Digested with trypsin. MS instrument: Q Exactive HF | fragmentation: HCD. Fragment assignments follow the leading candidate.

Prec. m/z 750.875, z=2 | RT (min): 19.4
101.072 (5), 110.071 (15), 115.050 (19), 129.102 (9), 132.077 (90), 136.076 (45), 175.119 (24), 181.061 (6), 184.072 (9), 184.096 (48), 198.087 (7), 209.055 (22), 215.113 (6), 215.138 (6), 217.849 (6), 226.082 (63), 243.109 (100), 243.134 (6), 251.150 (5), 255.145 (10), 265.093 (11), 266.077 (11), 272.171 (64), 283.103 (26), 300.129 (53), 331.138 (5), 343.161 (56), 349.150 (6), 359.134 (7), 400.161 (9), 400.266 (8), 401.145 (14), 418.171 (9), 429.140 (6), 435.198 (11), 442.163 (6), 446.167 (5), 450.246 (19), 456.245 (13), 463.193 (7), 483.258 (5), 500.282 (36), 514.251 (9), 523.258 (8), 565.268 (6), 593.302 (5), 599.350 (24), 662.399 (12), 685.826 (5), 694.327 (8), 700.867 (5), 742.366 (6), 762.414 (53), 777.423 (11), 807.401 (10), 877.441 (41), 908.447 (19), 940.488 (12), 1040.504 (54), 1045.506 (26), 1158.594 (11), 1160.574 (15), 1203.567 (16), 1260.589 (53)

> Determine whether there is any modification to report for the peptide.
Yes, modified as follows: succinylation on K2.

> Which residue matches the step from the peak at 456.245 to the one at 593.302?
Delta = 137.057; match: histidine (H) (residue mass 137.059).

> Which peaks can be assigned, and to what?
175.12 is y1; 450.25 is y3; 565.27 is y4; 807.40 is y6; 908.45 is y7; 1045.51 is y8; 523.26 is y8++; 1158.59 is y9; 343.16 is b2; 456.25 is b3; 593.30 is b4; 514.25 is y8-H2O++; 742.37 is p-NH3++; 101.07 is immonium Q; 110.07 is immonium H

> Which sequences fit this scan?
NK[Succinyl]IHTLEDFQR [high]

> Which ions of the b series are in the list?
b2, b3 and b4.

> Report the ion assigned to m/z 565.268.
For m/z 565.268, the assignment is y4: the last 4 residues (DFQR), charge 1+.

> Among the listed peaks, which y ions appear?
y1, y3, y4, y6, y7, y8 and y9.